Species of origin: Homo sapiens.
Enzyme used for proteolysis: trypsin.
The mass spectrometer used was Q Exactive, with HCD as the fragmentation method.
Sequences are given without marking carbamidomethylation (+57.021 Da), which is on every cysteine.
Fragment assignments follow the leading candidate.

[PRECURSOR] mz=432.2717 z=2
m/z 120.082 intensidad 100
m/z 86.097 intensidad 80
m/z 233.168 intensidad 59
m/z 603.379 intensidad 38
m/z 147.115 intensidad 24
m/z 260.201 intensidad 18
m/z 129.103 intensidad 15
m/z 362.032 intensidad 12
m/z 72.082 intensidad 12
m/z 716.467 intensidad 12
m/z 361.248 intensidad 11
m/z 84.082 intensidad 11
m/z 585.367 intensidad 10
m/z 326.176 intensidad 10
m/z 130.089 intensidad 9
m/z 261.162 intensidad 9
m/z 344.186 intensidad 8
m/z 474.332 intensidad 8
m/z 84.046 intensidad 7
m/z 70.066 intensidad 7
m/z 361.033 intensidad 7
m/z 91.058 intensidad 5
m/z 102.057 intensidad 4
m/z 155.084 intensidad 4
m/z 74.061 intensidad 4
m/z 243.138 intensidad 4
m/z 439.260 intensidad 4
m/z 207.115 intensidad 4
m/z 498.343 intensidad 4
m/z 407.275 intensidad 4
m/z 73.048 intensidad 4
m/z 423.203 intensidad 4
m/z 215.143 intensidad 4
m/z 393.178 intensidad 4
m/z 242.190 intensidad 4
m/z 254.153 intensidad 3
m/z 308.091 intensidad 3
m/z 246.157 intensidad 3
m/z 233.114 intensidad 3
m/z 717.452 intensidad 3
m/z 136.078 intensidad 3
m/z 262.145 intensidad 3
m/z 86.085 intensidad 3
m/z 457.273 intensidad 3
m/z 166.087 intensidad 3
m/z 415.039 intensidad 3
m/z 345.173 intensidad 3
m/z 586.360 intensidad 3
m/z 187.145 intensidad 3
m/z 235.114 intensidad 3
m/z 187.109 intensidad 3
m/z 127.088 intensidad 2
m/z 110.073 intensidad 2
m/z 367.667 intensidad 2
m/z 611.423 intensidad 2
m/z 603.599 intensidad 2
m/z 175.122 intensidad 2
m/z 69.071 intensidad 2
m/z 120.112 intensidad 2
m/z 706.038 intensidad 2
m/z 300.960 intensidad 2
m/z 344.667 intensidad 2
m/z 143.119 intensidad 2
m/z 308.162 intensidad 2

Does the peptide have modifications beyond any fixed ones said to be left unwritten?
No, nothing to report.

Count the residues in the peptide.
It has 7 residues.

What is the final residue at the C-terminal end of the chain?
Lysine, i.e. K.

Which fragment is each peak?
y1 at 147.115; y2 at 260.201; y3 at 361.248; y4 at 474.332; y5 at 603.379; y6 at 716.467; b2 at 261.162; y1-H2O at 129.103; y1-NH3 at 130.089; y2-H2O at 242.190; y5-H2O at 585.367; y5-NH3 at 586.360; a2 at 233.168; int LT-CO at 187.145; int LT at 215.143; int IE at 243.138; int ELT-H2O at 326.176; int ELT at 344.186; int IELT at 457.273; imm(T) at 74.061; imm(E-H2O) at 84.046; imm(K-NH3) at 84.082; imm(L/I) at 86.097; imm(E) at 102.057; imm(F) at 120.082

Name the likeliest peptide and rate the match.
FIELTLK
Confidence: 99%

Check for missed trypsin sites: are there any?
Missed cleavages: none.

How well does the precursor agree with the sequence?
Taking 432.2655 as the calculated m/z, the error equals +14.4 ppm.

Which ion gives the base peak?
The annotation at m/z 120.082 is imm(F), which stands for the immonium ion of phenylalanine.

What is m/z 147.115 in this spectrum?
m/z 147.115: y1, the last residue (K), charge 1+.